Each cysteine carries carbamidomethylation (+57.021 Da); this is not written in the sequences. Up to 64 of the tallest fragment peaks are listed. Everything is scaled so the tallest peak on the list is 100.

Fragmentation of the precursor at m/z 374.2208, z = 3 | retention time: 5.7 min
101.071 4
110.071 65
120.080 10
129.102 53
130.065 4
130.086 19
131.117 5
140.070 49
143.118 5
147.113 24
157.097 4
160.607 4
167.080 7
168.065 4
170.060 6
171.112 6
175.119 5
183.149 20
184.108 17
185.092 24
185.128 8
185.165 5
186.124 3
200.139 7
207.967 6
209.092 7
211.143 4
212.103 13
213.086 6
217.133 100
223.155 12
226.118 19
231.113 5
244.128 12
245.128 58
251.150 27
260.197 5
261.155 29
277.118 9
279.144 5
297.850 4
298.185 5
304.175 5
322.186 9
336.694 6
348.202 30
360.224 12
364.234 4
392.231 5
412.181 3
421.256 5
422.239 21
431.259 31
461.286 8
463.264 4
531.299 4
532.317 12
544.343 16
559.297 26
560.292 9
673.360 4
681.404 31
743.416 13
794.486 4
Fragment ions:
  147.113 y1
  261.155 y2
  360.224 y3
  431.259 y4
  544.343 y5
  681.404 y6
  794.486 y7
  297.850 y8(3+)
  129.102 y1-H2O
  130.086 y1-NH3
  244.128 y2-NH3
  212.103 b2-H2O
  213.086 b2-NH3
  422.239 b4-H2O
  559.297 b5-H2O
  673.360 b6-NH3
  336.694 b6-H2O(2+)
  743.416 b7-H2O
  101.071 a1
  322.186 internal HIA
  348.202 internal PLH
  364.234 internal LHI
  421.256 internal HIAV
  461.286 internal PLHI
  110.071 immonium H
Top candidate: QTPLHIAVNK - firm, 99%
Mass error: +0.5 ppm
Share of listed intensity explained: 47%
Backbone bonds with an ion: 8 of 9
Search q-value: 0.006
Neutral mass: 1119.641 Da

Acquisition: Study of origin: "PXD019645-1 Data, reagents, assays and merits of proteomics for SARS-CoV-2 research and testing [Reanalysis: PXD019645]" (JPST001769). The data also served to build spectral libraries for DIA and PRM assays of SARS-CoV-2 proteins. The proteins underwent trypsin digestion. What were the spectra measured on? Orbitrap Fusion Lumos.